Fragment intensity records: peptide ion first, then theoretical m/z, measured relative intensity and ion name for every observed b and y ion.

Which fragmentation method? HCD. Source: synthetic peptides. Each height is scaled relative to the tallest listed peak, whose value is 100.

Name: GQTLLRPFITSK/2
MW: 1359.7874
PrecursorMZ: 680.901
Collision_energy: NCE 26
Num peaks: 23
147.1128 50 y1
186.0873 38 b2
234.1448 84 y2
287.1350 32 b3
335.1925 94 y3
400.2191 11 b4
448.2766 15 y4
513.8083 11 b9^2+
537.8372 14 y9^2+
564.3322 15 b10^2+
588.3610 44 y10^2+
607.8482 4 b11^2+
652.3903 4 y11^2+
669.4042 58 b6
692.3978 44 y6
848.4988 29 y7
913.5254 26 b8
961.5829 35 y8
1026.6095 100 b9
1074.6670 25 y9
1127.6571 78 b10
1175.7147 37 y10
1214.6892 45 b11

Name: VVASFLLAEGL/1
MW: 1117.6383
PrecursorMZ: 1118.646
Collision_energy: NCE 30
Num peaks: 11
132.1019 17 y1
189.1234 10 y2
199.1441 38 b2
270.1812 41 b3
357.2133 27 b4
389.2031 16 y4
502.2871 15 y5
504.2816 49 b5
617.3657 100 b6
730.4498 38 b7
930.5295 14 b9

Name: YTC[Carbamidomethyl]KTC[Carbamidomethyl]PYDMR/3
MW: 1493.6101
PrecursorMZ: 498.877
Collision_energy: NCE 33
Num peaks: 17
175.1190 12 y1
265.1183 10 b2
306.1594 100 y2
341.1549 10 y5^2+
421.1864 16 y3
425.1489 1 b3
535.7415 11 y8^2+
553.2439 1 b4
584.2497 11 y4
615.7568 16 y9^2+
654.2916 2 b5
666.2807 13 y10^2+
681.3025 49 y5
814.3222 2 b6
841.3331 19 y6
942.3808 35 y7
1070.4757 8 y8

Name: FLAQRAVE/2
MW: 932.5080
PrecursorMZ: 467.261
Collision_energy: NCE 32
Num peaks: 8
148.0604 5 y1
261.1598 9 b2
474.2671 4 y4
602.3256 12 y5
616.3566 2 b5
673.3628 100 y6
687.3937 4 b6
786.4621 20 b7

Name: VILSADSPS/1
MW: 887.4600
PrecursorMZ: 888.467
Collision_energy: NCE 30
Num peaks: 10
203.1026 99 y2
213.1598 100 b2
290.1347 34 y3
326.2438 43 b3
413.2758 23 b4
484.3130 9 b5
563.2308 7 y6
599.3399 23 b6
676.3148 10 y7
686.3719 18 b7

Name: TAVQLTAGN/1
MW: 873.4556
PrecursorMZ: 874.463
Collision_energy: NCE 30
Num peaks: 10
173.0921 37 b2
261.1194 31 y3
272.1605 100 b3
362.1670 7 y4
400.2191 5 b4
475.2511 4 y5
513.3031 4 b5
603.3097 19 y6
614.3508 11 b6
702.3781 4 y7

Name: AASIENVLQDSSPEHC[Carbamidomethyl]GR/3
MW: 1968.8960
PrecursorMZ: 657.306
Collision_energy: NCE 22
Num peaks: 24
143.0815 16 b2
230.1135 11 b3
265.1186 1 y4^2+
343.1976 4 b4
378.1663 4 y6^2+
421.6823 3 y7^2+
465.1983 5 y8^2+
472.2402 4 b5
522.7118 5 y9^2+
586.2831 1 b6
586.7411 12 y10^2+
643.2831 54 y11^2+
685.3515 4 b7
692.8173 13 y12^2+
749.8388 47 y13^2+
755.3253 4 y6
814.3601 100 y14^2+
870.9021 23 y15^2+
914.4182 77 y16^2+
929.3894 2 y8
949.9367 3 y17^2+
1044.4164 2 y9
1172.4749 1 y10
1285.5590 1 y11

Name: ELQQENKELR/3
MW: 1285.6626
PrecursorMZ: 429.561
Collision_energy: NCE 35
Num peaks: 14
175.1190 41 y1
209.1264 1 y3^2+
273.1739 7 y4^2+
288.2030 100 y2
330.1954 19 y5^2+
394.7167 5 y6^2+
417.2456 65 y3
458.7460 6 y7^2+
522.7753 5 y8^2+
545.3406 29 y4
579.3173 2 y9^2+
659.3835 35 y5
788.4261 28 y6
916.4847 8 y7

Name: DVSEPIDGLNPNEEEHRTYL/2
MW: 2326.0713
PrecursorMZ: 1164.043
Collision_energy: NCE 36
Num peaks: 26
215.1026 67 b2
295.1652 1 y2
302.1347 36 b3
431.1772 10 b4
528.2300 7 b5
552.3140 29 y4
641.3141 2 b6
644.3018 22 y10^2+
689.3729 61 y5
701.3233 9 y11^2+
756.3410 1 b7
786.3761 9 y13^2+
813.3625 5 b8
818.4155 24 y6
843.8895 6 y14^2+
900.4316 2 y15^2+
926.4465 2 b9
947.4581 26 y7
948.9579 26 y16^2+
1013.4792 1 y17^2+
1056.9952 3 y18^2+
1076.5007 13 y8
1190.5437 8 y9
1287.5964 100 y10
1401.6393 21 y11
1571.7449 2 y13

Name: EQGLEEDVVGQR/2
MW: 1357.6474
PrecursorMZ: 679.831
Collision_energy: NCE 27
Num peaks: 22
175.1190 11 y1
258.1085 26 b2
303.1775 6 y2
315.1299 15 b3
360.1990 82 y3
428.2140 7 b4
459.2674 49 y4
466.2276 2 y8^2+
522.7697 2 y9^2+
551.2804 3 y10^2+
557.2566 4 b5
558.3358 22 y5
615.3097 5 y11^2+
673.3628 44 y6
686.2991 2 b6
801.3261 2 b7
802.4053 80 y7
900.3945 3 b8
931.4479 100 y8
999.4630 2 b9
1044.5320 11 y9
1101.5535 74 y10